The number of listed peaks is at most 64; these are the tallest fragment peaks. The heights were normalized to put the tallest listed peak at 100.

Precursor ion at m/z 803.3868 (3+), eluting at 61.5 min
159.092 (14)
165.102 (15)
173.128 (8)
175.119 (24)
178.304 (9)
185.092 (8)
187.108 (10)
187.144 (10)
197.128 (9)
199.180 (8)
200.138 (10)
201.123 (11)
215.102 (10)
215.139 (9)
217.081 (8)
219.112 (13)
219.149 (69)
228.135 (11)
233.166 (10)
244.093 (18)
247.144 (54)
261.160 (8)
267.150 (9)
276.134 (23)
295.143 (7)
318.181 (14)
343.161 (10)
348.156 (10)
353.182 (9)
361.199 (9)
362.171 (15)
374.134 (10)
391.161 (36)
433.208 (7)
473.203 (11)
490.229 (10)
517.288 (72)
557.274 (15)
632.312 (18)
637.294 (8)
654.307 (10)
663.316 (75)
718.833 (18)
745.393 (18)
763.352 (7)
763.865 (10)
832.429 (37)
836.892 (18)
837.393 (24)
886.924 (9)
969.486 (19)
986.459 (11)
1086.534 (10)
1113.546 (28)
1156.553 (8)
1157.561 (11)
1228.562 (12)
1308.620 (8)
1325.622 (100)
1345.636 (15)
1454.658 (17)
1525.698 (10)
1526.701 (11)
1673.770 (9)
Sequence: VFFQDVFAEPDGSHSIDGVWR
Estimated probability: 99%
Alternative assignments: none found
Modifications: none; Precursor mass error: +6.3 ppm; Share of listed intensity explained: 79%; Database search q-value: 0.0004; Residues the ladder does not order: V1-F2, F3-D5, G12-S13, G18-V19
What each peak is:
1325.622  y12
663.316  y12^2
517.288  y4
219.149  a2
247.144  b2
832.429  y7
391.161  FQD internal
1113.546  y10
837.393  y15^2 13C
175.119  y1
276.134  FQ internal
969.486  y8
632.312  y5
244.093  QD internal
718.833  y13-H2O^2
745.393  y6
836.892  y15^2
1454.658  y13
362.171  DVF internal
557.274  y10^2
159.092  imm. W
318.181  VFA internal
219.112  FA internal
1228.562  y11
201.123  SI internal
1526.701  y14 13C
348.156  FAE internal
654.307  y12-H2O^2
343.161  QDV internal
215.102  DV internal
1525.698  y14
187.108  DV-CO internal
490.229  FQDV internal
267.150  FF-CO internal
361.199  y2
637.294  b5
173.128  SI-CO internal
295.143  FF internal
433.208  DVFA internal
763.352  y14^2

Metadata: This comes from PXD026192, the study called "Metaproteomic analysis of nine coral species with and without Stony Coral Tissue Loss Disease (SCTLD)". Sample details: organism: Meandrina meandrites; material: coral nubbin (tissue with skeleton). Protease: trypsin. Acquisition instrument: Orbitrap Fusion Lumos.